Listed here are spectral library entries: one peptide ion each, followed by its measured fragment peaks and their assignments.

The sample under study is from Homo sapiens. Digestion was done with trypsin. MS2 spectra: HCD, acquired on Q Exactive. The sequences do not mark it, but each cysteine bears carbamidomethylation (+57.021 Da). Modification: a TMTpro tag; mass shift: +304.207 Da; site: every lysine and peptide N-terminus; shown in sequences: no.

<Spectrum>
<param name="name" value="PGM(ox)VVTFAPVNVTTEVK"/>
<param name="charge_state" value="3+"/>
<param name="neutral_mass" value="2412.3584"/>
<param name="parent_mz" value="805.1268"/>
<peak_mz>451.32 550.39 311.17 606.32 120.08 705.39 1123.61 881.53 444.25 169.13 780.48 887.50 197.13 303.67 679.43 453.26 905.51 410.24 353.20 459.29 740.46 1059.61 641.39 1052.58 214.12 517.79 186.12 305.21 542.33 402.73 382.25 1034.57 841.51 233.18 183.11 230.17 282.18 677.40 823.50 970.57 988.58 169.10 185.09 283.18 249.12 221.13 481.28 382.21 562.31 201.12 1094.64 980.59 266.15 661.42 412.25 1024.58 450.32 297.16 421.26 388.29 314.13 1290.76 863.52 141.10</peak_mz>
<int>999 689 670 641 598 574 455 423 394 373 327 324 292 284 267 260 241 226 211 188 181 180 180 174 167 161 159 140 134 130 122 115 112 109 107 105 97 90 90 85 83 82 82 76 76 69 69 66 65 64 61 61 61 60 59 55 54 52 51 50 49 48 46 46</int>
<ion>"y1" "y2" "internal PVN" "b3" "imm. F" "b4" "b8" "y5" "" "internal PV-CO" "y4" "b6-H2O" "internal PV" "" "y3" "" "b6" "internal PVNV" "" "b2" "b5-CH4SO" "b8-CH4SO" "b4-CH4SO" "b7" "internal VN" "" "internal VN-CO" "cleaved tag" "b3-CH4SO" "" "" "b7-H2O" "b6-CH4SO" "" "internal VT-H2O" "" "" "a4" "" "" "b7-CH4SO" "internal AP" "" "" "internal TF" "internal TF-CO" "" "internal APVN" "" "internal VT" "y7" "y6" "" "y3-H2O" "" "a7" "" "" "" "" "" "y9" "y5-H2O" "internal AP-CO"</ion>
</Spectrum>
Assignment confidence: 0.98

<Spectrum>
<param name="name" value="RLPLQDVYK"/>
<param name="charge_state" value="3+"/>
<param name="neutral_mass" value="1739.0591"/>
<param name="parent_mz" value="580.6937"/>
<peak_mz>514.31 557.37 1027.62 1429.83 451.32 792.98 614.38 110.07 872.50 136.08 1431.83 444.29 489.34 230.17 713.45 378.22 1421.79 1419.80 305.21 1261.76 1425.81 454.23 478.32 790.97 1418.80 120.08 461.32 231.16 1417.80 296.20 376.25 767.51 313.70 1010.60 868.49 828.48 1457.83 222.16 1423.81 101.07 789.97 866.48 211.14 183.15 1428.82 1427.82 339.20 1412.79 756.54 233.18 1307.76 378.77 459.26 645.38 1355.77 563.85 871.50 1289.75 1126.69 1420.78 451.76 784.47 718.43 388.29</peak_mz>
<int>999 745 685 628 579 464 449 394 367 325 295 276 265 254 233 227 226 222 221 207 202 199 192 180 169 159 154 153 149 137 136 136 135 131 127 127 124 123 122 122 121 118 117 116 115 115 108 105 103 101 100 96 94 91 89 89 88 88 86 85 84 84 84 79</int>
<ion>"b6++" "b2-NH3" "b6" "" "y1" "" "y2" "" "" "imm. Y" "" "" "" "" "y3" "" "" "" "cleaved tag" "a8" "" "internal PLQD" "" "" "" "" "b1" "b1++" "" "" "" "b4-NH3" "" "b6-NH3" "" "y4" "" "" "" "imm. Q" "" "" "" "" "" "" "internal PLQ" "" "" "" "" "" "" "b8++" "" "b7++" "" "b8" "b7" "" "" "" "" ""</ion>
</Spectrum>
Assignment confidence: 0.99